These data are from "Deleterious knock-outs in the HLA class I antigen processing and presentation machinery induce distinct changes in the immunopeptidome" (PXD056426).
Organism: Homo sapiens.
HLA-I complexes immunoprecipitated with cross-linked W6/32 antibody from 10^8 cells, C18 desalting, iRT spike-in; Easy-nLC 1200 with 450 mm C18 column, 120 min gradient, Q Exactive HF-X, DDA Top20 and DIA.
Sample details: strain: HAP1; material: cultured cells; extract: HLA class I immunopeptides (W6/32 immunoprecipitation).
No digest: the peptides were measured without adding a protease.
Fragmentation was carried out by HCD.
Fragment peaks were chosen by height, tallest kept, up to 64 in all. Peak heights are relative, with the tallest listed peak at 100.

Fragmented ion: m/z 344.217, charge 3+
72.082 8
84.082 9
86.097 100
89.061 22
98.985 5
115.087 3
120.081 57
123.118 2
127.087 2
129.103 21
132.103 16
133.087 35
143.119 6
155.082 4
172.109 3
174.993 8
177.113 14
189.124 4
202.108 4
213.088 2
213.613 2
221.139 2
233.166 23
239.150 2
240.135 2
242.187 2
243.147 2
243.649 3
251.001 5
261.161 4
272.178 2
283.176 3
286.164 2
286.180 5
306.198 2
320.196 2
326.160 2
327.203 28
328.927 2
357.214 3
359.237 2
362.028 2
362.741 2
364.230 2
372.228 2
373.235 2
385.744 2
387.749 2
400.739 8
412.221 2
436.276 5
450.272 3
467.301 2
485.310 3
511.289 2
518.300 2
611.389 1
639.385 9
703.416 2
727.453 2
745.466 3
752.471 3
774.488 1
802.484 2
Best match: FLKEKVPGI, confident
Calculated mass: 1029.6223 Da
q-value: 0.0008
Species: Homo sapiens
Stretches of unproven order: F1-L2, K3-E4, K5-V6
Annotation: 72.082 Imm-V; 84.082 Imm-K-17; 86.097 Imm-L/I; 120.081 Imm-F; 127.087 int PG-28; 132.103 y1; 155.082 int PG; 189.124 y2; 233.166 a2; 242.187 int LK; 243.147 b2-18; 261.161 b2; 286.180 y3; 357.214 int EKV; 364.230 b6-18(2+); 372.228 b3-17; 373.235 b6(2+); 385.744 y7(2+); 450.272 b8(2+); 485.310 int KEKV; 518.300 b4; 727.453 b6-18; 745.466 b6; 752.471 y7-18